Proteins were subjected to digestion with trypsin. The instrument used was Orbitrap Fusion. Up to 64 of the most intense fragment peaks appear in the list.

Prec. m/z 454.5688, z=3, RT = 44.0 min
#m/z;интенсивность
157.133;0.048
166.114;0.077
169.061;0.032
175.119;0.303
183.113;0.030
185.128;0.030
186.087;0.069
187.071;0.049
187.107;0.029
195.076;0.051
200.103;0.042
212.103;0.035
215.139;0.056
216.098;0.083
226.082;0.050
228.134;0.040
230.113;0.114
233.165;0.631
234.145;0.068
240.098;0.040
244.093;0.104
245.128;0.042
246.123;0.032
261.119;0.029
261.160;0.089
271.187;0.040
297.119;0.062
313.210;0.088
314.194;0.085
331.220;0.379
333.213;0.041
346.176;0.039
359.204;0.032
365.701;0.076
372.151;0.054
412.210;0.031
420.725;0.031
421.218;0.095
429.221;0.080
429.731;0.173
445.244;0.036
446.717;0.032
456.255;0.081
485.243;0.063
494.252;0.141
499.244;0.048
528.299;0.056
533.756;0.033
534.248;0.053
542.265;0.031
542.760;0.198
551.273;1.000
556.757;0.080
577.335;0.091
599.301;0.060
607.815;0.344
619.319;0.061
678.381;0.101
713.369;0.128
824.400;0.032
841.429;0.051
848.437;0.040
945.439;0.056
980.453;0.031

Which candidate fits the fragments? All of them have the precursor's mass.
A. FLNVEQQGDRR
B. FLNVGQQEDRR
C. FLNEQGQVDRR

C. The b and y ion matches total 7 for A, 7 for B and 9 for C.

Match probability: 99%
Fragment annotation:
* 166.114 = y2++
* 175.119 = y1
* 186.087 = int QG
* 216.098 = int NE-CO
* 226.082 = int NE-H2O
* 228.134 = int LN
* 233.165 = a2
* 244.093 = int NE
* 261.160 = b2
* 313.210 = y2-H2O
* 314.194 = y2-NH3
* 331.220 = y2
* 365.701 = y6++
* 372.151 = int NEQ
* 420.725 = y7-H2O++
* 421.218 = y7-NH3++
* 429.221 = y3-NH3
* 429.731 = y7++
* 485.243 = y8-H2O++
* 494.252 = y8++
* 542.265 = y9-H2O++
* 542.760 = y9-NH3++
* 551.273 = y9++
* 599.301 = y10-NH3++
* 607.815 = y10++
* 713.369 = y6-NH3
* 841.429 = y7-NH3